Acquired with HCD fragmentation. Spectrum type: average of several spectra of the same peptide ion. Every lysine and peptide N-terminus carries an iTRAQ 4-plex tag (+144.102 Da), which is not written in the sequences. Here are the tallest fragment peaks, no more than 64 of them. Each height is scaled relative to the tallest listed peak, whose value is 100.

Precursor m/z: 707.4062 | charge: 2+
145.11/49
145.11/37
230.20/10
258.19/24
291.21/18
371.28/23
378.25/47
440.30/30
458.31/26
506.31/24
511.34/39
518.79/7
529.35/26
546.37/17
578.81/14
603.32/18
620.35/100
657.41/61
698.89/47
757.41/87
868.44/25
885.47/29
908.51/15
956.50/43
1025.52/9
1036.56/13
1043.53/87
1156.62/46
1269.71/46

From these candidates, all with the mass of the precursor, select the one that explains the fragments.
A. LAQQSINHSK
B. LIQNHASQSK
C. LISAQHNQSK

Answer C: LISAQHNQSK. Count the b and y ions that match: 7 for A, 11 for B and 18 for C.

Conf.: 99%
Assignments: 620.35 y4 | 1043.53 y8 | 757.41 y5 | 657.41 b5 | 145.11 whole tag | 378.25 y2 | 698.89 parent-NH3²⁺ | 1156.62 y9 | 956.50 y7 | 511.34 b4-H2O | 440.30 b3-H2O | 885.47 y6 | 458.31 b3 | 529.35 b4 | 868.44 y6-NH3 | 506.31 y3 | 258.19 b1 | 371.28 b2 | 603.32 y4-NH3 | 291.21 y1 | 908.51 b7 | 578.81 y9²⁺ | 1036.56 b8 | 230.20 a1 | 1025.52 y8-H2O | 518.79 b8²⁺